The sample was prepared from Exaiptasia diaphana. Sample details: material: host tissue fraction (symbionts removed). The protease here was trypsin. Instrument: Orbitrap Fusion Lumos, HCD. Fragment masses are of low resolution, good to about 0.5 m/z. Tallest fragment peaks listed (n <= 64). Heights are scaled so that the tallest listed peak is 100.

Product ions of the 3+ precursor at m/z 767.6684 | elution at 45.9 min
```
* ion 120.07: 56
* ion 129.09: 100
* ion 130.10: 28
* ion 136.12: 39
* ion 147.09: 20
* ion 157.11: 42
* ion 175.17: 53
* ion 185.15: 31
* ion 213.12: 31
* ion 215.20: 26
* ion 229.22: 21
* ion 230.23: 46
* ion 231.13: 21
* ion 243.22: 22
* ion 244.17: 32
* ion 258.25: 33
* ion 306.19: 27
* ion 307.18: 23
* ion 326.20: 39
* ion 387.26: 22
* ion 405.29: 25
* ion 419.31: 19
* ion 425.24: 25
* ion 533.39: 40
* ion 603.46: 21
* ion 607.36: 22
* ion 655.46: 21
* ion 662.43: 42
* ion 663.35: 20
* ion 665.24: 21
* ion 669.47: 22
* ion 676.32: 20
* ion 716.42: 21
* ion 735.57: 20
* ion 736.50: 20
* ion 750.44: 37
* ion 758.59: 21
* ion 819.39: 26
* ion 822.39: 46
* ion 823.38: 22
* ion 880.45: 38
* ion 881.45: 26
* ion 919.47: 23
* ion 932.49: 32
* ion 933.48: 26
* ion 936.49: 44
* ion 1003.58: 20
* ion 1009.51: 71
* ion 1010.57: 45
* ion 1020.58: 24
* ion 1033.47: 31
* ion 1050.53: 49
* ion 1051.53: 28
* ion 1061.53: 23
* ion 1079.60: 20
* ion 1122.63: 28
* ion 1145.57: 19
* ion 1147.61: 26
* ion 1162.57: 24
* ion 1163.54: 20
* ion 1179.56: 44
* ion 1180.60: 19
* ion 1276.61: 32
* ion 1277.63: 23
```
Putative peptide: KFESDC[Carbamidomethyl]IELENNC[Carbamidomethyl]ENLMR
Assignment confidence: confident, 99%
Chemical formula: C93H149N27O35S3
Intensity explained: 49%
Backbone bonds with an ion: 13 of 17
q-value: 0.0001
Neutral mass: 2299.983 Da
Order not fixed by the main ion series: K1-E3, S4-D5, C6-I7
Interpreted peaks: b8 at 1009.51, immonium F at 120.07, y1 at 175.17, y8 at 1050.53, y6 at 822.39, b8 iso1 at 1010.57, y7 at 936.49, y9 at 1179.56, y5 at 662.43, y1-H2O at 157.11, y4 at 533.39, b7 at 880.45, b2-H2O at 258.25, y8-NH3 at 1033.47, y8 iso1 at 1051.53, b9 at 1122.63, y2 at 306.19, b7 iso1 at 881.45, b3 at 405.29, y9-NH3 at 1162.57, y7-NH3 at 919.47, b3-H2O at 387.26, b5 at 607.36, y6 iso1 at 823.38, y5 iso1 at 663.35, y9-NH3 iso1 at 1163.54, y3 at 419.31, y9 iso1 at 1180.60